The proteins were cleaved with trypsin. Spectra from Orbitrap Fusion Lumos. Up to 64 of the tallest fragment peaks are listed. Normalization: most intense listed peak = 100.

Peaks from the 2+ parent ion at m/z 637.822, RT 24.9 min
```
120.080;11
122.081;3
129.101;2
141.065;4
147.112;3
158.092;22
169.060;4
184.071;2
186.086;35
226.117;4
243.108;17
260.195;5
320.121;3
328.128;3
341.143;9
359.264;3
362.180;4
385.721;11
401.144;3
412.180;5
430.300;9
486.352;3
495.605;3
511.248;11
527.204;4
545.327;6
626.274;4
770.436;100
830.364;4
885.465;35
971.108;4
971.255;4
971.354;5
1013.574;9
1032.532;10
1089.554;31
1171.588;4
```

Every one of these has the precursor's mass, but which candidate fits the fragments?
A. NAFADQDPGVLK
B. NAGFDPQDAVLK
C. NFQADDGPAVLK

B.

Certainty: high
Ions assigned:
147.112 → y1
260.195 → y2
359.264 → y3
430.300 → y4
545.327 → y5
770.436 → y7
385.721 → y7(2+)
885.465 → y8
1032.532 → y9
1089.554 → y10
186.086 → b2
243.108 → b3
129.101 → y1-18
169.060 → b2-17
158.092 → a2
226.117 → PQ internal
320.121 → GFD internal
341.143 → DPQ internal
412.180 → PQDA internal
511.248 → PQDAV internal
120.080 → Imm-F